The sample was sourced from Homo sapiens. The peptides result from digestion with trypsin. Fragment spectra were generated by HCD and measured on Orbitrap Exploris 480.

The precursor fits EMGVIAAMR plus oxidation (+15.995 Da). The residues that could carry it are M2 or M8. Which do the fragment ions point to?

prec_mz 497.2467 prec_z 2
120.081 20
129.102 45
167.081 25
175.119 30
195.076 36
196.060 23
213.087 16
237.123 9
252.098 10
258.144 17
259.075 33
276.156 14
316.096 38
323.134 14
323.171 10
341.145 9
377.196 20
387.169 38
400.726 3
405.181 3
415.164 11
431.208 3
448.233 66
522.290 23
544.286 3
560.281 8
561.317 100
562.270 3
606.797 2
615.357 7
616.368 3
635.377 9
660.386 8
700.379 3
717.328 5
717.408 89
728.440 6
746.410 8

The residue carrying it is M2: EM(+15.99)GVIAAMR. Take y4 at 448.233, y5 at 561.317 and y7 at 717.408: this evidence fits M2 and not M8.

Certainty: almost certain, 99%
Interpreted peaks: 175.12 (y1); 213.09 (b2-CH4SO); 259.08 (b2-H2O); 316.10 (b3-H2O); 377.20 (y3); 415.16 (b4-H2O); 431.21 (y4-NH3); 448.23 (y4); 544.29 (y5-NH3); 561.32 (y5); 660.39 (y6); 700.38 (y7-NH3); 717.41 (y7)